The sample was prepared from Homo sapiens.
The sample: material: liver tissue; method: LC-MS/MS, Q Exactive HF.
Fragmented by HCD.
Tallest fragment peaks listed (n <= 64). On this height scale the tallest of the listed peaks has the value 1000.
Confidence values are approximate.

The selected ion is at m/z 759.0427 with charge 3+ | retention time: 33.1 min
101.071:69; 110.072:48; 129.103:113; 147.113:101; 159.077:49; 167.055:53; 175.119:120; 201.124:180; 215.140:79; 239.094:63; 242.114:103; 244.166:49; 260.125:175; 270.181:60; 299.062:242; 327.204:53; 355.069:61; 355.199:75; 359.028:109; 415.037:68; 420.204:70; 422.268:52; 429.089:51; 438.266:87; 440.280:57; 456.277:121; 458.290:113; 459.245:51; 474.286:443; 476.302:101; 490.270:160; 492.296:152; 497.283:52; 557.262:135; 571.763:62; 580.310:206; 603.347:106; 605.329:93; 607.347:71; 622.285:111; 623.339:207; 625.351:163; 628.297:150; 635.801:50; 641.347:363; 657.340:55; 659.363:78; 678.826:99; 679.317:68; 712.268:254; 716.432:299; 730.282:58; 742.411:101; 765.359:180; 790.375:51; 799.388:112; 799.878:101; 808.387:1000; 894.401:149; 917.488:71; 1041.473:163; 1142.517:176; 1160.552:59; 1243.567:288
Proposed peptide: (+43.01)-Q(+0.98)FLVKTGTITTFEHAHNMR
Chance of being right: 0.75
Also possible: (+43.01)-QFLVKTGTITTFEHAHNMR at M+1 (confidence 0.10)
The extra dalton could be deamidation or an isotope peak.
From protein: Elongation factor 2 (EEF2, P13639)
Protein positions: 477-495
Species: Homo sapiens
Ion assignments (best match): y14^2+ 808.387, y10 1243.567, y6 765.359, y9 1142.517, int. TGT 260.125, y8 1041.473, y5 628.297, y7 894.401, y4 557.262, y1 175.119, y14-H2O^2+ 799.388, y10^2+ 622.285, int. TGT-H2O 242.114, y14-NH3^2+ 799.878, y11^2+ 678.826, y3 420.204, y9^2+ 571.763, H immonium 110.072